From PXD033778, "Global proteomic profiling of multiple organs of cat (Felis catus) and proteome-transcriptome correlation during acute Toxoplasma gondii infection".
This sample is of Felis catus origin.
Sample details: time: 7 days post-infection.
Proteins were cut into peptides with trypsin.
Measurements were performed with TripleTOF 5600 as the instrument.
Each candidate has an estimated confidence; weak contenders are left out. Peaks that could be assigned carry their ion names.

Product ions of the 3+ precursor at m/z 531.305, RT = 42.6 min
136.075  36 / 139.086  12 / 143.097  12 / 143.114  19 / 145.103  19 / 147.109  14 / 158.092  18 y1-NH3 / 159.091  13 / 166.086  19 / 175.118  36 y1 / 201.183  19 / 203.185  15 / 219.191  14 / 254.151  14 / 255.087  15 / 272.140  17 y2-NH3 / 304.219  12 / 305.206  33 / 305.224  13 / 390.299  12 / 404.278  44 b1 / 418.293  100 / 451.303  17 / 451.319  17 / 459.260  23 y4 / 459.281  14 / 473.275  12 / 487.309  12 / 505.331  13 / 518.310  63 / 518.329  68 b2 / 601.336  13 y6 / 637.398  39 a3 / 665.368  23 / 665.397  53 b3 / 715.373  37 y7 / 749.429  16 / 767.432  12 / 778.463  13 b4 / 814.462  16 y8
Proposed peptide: [iTRAQ8plex]-VNFLVNAAGINR
Certainty: 0.90
Next best: none
Modified residues: an iTRAQ 8-plex tag on the N-terminus | Elemental formula: C64[13C]7H118N21[15N]O19 | Explained intensity: 39% | Bond coverage: 8 of 11 | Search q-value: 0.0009 | Protein's organism: Felis catus | Residues the ladder does not order: G9-N11